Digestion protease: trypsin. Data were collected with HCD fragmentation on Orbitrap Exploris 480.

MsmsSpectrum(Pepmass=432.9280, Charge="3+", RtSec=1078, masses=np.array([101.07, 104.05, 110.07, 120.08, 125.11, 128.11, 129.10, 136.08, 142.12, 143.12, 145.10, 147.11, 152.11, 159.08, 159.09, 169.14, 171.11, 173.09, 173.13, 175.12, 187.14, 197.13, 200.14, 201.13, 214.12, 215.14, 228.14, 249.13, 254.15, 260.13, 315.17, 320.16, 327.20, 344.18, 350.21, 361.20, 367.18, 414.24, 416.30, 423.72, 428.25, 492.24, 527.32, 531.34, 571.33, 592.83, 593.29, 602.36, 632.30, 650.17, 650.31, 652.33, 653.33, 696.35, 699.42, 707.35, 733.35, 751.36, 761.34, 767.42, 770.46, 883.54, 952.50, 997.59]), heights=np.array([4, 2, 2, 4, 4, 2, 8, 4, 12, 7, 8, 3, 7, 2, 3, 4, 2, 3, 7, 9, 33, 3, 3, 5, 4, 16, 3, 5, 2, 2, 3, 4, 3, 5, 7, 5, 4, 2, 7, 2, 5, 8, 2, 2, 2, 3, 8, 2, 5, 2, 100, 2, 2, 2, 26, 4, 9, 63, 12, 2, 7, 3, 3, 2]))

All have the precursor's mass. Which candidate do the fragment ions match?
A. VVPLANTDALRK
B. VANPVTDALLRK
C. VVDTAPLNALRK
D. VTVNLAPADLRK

D; VTVNLAPADLRK.

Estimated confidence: 99%
Assigned peaks: 147.11 = y1 | 416.30 = y3 | 531.34 = y4 | 602.36 = y5 | 699.42 = y6 | 350.21 = y6 2+ | 770.46 = y7 | 883.54 = y8 | 997.59 = y9 | 201.13 = b2 | 414.24 = b4 | 527.32 = b5 | 129.10 = y1-H2O | 200.14 = y3-NH3 2+ | 173.13 = a2
Likely also present: LTGTMWR, 2+, precursor 432.73. Ions: 175.12 = y1 | 215.14 = b2 | 361.20 = y2 | 492.24 = y3 | 593.29 = y4 | 650.31 = y5 | 751.36 = y6